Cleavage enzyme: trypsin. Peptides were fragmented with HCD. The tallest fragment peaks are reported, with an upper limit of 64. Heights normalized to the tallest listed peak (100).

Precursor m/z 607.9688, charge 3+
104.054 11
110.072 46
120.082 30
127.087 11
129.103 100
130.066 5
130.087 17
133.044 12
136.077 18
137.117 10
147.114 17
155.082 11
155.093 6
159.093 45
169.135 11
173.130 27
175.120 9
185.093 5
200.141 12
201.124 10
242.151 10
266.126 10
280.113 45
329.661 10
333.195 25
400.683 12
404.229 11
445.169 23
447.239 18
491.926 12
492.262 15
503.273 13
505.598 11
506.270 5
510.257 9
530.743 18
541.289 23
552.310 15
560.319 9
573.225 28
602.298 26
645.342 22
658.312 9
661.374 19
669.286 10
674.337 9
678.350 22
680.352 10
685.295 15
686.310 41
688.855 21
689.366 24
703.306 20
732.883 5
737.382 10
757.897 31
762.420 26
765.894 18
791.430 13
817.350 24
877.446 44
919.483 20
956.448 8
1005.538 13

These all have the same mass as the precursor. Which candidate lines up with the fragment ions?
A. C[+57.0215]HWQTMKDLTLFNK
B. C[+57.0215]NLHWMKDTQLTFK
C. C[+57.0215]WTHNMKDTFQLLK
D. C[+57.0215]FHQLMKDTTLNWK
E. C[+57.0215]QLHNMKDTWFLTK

Final answer: D, C[+57.0215]FHQLMKDTTLNWK. b and y ions with a match: 1 for A, 1 for B, 1 for C, 16 for D and 1 for E.

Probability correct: 99%
Labelled peaks: 129.10 y1-H2O+, 110.07 imm H, 159.09 imm W, 280.11 a2+, 877.45 y7+, 686.31 b5+, 757.90 y12++, 120.08 imm F, 573.23 b4+, 602.30 p-NH3+++, 762.42 y6+, 333.20 y2+, 817.35 b6+, 689.37 y11++, 445.17 b3+, 661.37 y5+, 447.24 y3+, 530.74 b8++, 147.11 y1+, 130.09 y1-NH3+, 503.27 y8++, 1005.54 y8+, 133.04 a1+, 104.05 imm M, 505.60 y12+++, 680.35 y11-H2O++, 266.13 HQ internal, 669.29 b5-NH3+, 242.15 QL internal, 560.32 y4+, 658.31 a5+